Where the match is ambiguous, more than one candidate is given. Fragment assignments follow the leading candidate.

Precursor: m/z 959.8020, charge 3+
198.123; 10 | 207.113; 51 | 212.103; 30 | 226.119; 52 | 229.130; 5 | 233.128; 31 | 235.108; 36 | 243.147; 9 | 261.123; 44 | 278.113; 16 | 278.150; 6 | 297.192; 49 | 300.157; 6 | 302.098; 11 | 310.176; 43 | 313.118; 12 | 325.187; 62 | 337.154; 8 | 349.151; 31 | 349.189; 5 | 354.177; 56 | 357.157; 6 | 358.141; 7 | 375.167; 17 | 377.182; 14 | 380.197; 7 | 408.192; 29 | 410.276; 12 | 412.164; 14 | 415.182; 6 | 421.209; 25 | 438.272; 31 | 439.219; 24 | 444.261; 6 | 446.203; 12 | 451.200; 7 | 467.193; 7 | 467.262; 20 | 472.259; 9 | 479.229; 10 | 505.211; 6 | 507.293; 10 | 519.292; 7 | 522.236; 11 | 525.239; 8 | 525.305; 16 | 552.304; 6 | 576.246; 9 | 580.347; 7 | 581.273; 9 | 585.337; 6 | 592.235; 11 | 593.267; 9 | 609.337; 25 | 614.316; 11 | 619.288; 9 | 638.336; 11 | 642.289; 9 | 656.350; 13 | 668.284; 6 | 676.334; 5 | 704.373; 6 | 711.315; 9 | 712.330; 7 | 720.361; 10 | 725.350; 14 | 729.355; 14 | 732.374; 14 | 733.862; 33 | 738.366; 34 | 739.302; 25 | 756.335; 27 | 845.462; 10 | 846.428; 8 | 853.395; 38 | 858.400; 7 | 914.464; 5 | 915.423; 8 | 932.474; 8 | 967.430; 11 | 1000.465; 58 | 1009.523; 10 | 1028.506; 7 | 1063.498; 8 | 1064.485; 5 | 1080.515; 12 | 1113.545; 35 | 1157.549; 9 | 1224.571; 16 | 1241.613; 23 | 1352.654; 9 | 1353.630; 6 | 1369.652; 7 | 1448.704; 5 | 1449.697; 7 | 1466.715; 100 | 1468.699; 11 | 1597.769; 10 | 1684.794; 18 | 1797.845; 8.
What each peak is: y2 310.176, y3 439.219, y4 552.304, y6 738.366, y8 1000.465, y9 1113.545, y10 1241.613, y11 1369.652, y12 1466.715, y12++ 733.862, y13 1597.769, y14 1684.794, b2 235.108, b3 349.151, b4 446.203, b6 756.335, b7 853.395, b9 967.430, b10 1080.515, y3-H2O 421.209, y6-H2O 720.361, y10-NH3 1224.571, y11-H2O++ 676.334, y12-H2O 1448.704, y12-NH3 1449.697, y12-NH3++ 725.350, b5-NH3 592.235, b6-NH3 739.302, a2 207.113, internal PQ-CO 198.123, internal NP 212.103, internal PQ 226.119, internal PY-CO 233.128, internal PY 261.123, internal YN 278.113, internal EGI 300.157, internal DEG 302.098, internal PGGI 325.187, internal PQQ 354.177, internal MPQ 357.157, internal YNP 375.167, internal PYF 408.192, internal DEGI 415.182, internal PGGII 438.272, internal PQQL 467.262, internal NPYF 522.236, internal PGGIIS 525.305, internal PYFPGG 619.288, internal PQQLFD 729.355
Top hit: AYNPYFPGGIISMPQQLFDEGIEYK (high, 99%)
Modifications: none
Monoisotopic mass: 2876.3731 Da
Precursor error: +3.8 ppm
Bond coverage: 18 of 24

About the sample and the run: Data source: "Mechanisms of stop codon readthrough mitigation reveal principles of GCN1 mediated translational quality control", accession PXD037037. Species in the dataset: Caenorhabditis elegans and Homo sapiens. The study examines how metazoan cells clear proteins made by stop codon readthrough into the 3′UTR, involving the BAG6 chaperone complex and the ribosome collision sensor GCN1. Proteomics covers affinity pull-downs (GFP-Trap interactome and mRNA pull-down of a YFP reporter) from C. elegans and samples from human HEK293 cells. Proteins were proteolysed with trypsin. Tandem mass spectra were obtained on Q Exactive HF by means of HCD fragmentation.